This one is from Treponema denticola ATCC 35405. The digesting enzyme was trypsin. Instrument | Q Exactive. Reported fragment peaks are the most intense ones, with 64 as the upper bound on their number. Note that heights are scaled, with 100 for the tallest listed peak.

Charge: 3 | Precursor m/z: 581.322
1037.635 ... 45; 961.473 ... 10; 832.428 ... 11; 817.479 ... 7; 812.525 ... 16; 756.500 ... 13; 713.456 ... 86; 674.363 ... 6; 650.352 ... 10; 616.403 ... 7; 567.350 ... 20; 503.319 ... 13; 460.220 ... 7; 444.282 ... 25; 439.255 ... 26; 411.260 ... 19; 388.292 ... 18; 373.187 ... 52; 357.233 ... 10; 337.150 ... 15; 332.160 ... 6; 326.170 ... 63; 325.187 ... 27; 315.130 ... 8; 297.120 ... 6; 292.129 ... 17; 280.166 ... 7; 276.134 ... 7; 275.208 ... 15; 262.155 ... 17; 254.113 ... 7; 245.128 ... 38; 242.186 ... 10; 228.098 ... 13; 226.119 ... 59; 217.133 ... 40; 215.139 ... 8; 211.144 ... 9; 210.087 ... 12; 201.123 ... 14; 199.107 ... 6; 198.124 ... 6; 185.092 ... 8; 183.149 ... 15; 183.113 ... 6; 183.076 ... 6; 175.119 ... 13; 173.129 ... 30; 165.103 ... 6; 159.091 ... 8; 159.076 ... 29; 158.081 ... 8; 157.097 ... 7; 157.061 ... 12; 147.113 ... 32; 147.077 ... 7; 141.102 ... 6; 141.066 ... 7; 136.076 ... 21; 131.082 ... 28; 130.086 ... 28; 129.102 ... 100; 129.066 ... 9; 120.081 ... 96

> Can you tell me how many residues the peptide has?
Residue count: 16.

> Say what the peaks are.
imm(F) (120.081); y1-18 (129.102); y1-17 (130.086); a2 (131.082); b2-18 (141.066); y1 (147.113); b2 (159.076); b3-18 (228.098); y2 (275.208); b4-18 (315.130); internal PQV (325.187); internal PLD (326.170); internal SPF (332.160); y6^2 (357.233); internal PFQ (373.187); y3 (388.292); internal PLDL (439.255); internal SPFQ (460.220); y4 (503.319); internal PLDLK (567.350); y5 (616.403); internal PQVPLD (650.352); y6 (713.456); y7 (812.525); y9 (1037.635)

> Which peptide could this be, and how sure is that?
ASSSPFQPQVPLDLKK
Match confidence: 0.99

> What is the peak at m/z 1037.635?
m/z 1037.635 is labelled y9, which refers to the last 9 residues (PQVPLDLKK), charge 1+.

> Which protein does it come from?
CoA-substrate-specific enzyme activase domain protein (TDE_1695, Q73M16), residues 274 to 289.